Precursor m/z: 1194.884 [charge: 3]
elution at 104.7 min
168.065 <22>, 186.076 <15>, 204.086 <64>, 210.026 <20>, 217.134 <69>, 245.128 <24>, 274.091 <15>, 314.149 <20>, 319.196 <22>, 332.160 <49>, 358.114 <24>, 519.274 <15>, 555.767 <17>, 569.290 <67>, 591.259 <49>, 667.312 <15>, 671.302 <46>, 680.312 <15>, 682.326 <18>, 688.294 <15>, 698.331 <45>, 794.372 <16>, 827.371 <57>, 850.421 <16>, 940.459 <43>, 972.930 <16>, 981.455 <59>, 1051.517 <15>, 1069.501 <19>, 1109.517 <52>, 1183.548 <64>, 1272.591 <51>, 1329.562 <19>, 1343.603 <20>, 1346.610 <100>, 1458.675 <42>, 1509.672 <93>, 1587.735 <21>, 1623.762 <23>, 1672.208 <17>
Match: PFSMQPHGVQYSVEQSGTLYYNELEESYTAK [0.99]
Mods: none; Calculated monoisotopic mass: 3581.6297 Da; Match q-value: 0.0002; Protein match: ferroxidase (cp, A0A1S3KL83)
Fragment matches:
y3	319.20
y5	569.29
y6	698.33
y7	827.37
y8	940.46
y9	1069.50
y10	1183.55
y11	1346.61
y12	1509.67
b2	245.13
b3	332.16
b5	591.26
b9	981.46
b10	1109.52
b11	1272.59
b12^2+	680.31
b13	1458.68
b14	1587.74
b14^2+	794.37
y11-NH3	1329.56
b3-H2O	314.15
b12-H2O^2+	671.30
a2	217.13
int(PHGVQY)	682.33

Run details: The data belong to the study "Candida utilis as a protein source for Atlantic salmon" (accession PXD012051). The sample analysed here came from Salmo salar. Sample conditions: material: blood plasma. Proteolysis was carried out with trypsin. The instrument in this experiment was Q Exactive.